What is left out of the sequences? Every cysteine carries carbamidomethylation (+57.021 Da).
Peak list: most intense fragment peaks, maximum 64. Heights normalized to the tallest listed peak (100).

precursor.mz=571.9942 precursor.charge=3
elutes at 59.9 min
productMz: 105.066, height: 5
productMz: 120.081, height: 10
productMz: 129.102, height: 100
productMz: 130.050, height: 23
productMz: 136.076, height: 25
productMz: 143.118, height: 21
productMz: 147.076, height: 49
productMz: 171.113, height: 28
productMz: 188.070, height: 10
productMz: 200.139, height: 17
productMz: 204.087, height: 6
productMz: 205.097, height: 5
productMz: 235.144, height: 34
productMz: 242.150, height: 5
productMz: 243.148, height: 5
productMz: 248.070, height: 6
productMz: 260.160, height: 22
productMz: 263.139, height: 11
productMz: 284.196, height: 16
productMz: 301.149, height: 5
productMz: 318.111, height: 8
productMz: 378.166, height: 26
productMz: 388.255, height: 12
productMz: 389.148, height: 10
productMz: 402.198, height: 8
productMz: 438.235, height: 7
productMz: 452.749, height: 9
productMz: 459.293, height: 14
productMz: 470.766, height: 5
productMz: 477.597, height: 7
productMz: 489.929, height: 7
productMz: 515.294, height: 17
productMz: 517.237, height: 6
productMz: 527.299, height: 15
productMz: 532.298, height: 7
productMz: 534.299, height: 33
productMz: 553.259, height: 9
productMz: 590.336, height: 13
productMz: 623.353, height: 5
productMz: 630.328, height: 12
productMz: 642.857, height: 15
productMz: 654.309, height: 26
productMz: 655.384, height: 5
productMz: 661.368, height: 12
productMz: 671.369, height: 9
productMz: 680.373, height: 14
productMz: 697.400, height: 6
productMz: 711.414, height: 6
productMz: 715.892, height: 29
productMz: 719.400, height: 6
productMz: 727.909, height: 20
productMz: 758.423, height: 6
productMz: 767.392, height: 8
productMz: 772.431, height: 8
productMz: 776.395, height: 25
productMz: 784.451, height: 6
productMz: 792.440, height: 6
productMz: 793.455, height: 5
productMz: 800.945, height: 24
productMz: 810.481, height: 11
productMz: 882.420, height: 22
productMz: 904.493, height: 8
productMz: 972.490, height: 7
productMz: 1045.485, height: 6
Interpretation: LGLANKNVKDAMAKIQ - 99%
Mods: none; Chemical formula: C74H132N22O22S; Bond coverage: 14 of 15; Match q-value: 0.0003; Precursor neutral mass: 1712.961 Da; Termini: one end was not made by the enzyme
Matched peaks: {"y1-NH3+": 130.05, "a2+": 143.12, "y1+": 147.08, "b2+": 171.11, "internal AK": 200.14, "y2-H2O+": 242.15, "y2+": 260.16, "b3+": 284.20, "internal DAM": 318.11, "y3+": 388.26, "internal DAMA": 389.15, "y8++": 452.75, "y4+": 459.29, "y13+++": 477.60, "y14+++": 515.29, "y15+++": 534.30, "y5+": 590.34, "y11++": 623.35, "y6+": 661.37, "y12-H2O++": 671.37, "y12++": 680.37, "b7+": 711.41, "y13++": 715.89, "b14-NH3++": 719.40, "b14++": 727.91, "y14++": 772.43, "y7+": 776.40, "b15++": 784.45, "b8-NH3+": 793.46, "y15++": 800.95, "b8+": 810.48, "y8+": 904.49}

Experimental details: Taxonomy: Homo sapiens. Experimental condition: material: prefrontal cortex, sarkosyl-insoluble filament extract; clinical group: FTLD-TDP type C; extract: sarkosyl-insoluble, chymotrypsin digest; fraction: 2. Cleaved with chymotrypsin. Spectra were recorded on Q Exactive Plus using HCD fragmentation.